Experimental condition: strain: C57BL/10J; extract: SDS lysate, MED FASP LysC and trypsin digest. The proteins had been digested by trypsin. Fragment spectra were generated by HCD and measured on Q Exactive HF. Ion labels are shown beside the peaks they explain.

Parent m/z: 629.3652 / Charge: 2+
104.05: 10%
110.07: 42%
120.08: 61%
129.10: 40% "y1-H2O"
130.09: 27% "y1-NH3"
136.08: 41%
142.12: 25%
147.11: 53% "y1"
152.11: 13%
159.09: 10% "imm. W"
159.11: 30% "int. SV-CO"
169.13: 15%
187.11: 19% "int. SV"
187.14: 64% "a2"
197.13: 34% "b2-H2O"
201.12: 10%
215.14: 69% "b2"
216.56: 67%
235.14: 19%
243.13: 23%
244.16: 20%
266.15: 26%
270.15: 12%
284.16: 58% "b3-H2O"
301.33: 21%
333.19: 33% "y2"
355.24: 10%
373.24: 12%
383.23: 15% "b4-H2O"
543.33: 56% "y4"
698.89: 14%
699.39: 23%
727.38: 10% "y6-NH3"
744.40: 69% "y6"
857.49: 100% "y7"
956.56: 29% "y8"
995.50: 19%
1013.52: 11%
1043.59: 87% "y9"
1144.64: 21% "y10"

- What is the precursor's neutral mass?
  Neutral mass: 1256.716 Da; formula: (m/z − 1.00728) × 2.

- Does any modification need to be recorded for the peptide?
  Nope.

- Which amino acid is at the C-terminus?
  Lysine (K)

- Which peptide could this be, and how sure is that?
  1. LTSVLNSPLWK	very strong

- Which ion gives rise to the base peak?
  m/z 857.49 corresponds to y7, i.e. the last 7 residues (LNSPLWK), charge 1+.